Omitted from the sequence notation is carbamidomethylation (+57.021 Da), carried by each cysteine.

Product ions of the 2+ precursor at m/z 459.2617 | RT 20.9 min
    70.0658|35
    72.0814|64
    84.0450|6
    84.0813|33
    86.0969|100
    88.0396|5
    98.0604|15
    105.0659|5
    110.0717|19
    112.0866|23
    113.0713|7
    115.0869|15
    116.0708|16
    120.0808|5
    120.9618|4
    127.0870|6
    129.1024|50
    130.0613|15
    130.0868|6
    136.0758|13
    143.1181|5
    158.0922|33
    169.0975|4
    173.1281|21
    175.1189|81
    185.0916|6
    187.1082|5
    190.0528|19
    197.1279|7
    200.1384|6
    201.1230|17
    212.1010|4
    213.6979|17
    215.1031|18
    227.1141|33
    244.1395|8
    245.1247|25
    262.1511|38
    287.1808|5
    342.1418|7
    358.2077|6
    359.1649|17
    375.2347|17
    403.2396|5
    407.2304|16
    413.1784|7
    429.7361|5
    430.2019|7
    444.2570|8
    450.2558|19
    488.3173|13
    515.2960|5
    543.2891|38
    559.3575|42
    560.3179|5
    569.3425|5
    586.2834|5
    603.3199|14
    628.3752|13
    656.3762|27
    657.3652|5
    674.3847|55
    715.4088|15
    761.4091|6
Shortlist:
1) SRDALLSR, probability 0.99
Mods: none; Chemical formula: C37H68N14O13; Precursor error: -0.2 ppm; Share of listed intensity explained: 59%; Backbone bonds with an ion: 6 of 7; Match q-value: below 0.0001; Order not fixed by the main ion series: S1-R2
Fragment ions:
ion	m/z
imm(L/I)	86.0969
y1	175.1189
y6	674.3847
y5	559.3575
y2	262.1511
b5	543.2891
b2-NH3	227.1141
y1-NH3	158.0922
b6	656.3762
y2-NH3	245.1247
imm(R-NH3)	112.0866
int(LS-CO)	173.1281
precursor-H2O++	450.2558
y3	375.2347
int(LS)	201.1230
b3	359.1649
y7-NH3++	407.2304
a6	628.3752
y4	488.3173
b2	244.1395
b3-NH3	342.1418
b4	430.2019
b4-NH3	413.1784
y3-NH3	358.2077
imm(D)	88.0396
y6-NH3	657.3652
a5	515.2960

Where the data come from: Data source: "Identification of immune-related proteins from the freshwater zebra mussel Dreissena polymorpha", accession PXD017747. Sample species: Dreissena polymorpha. The proteins underwent trypsin digestion. Instrument of acquisition: Q Exactive HF.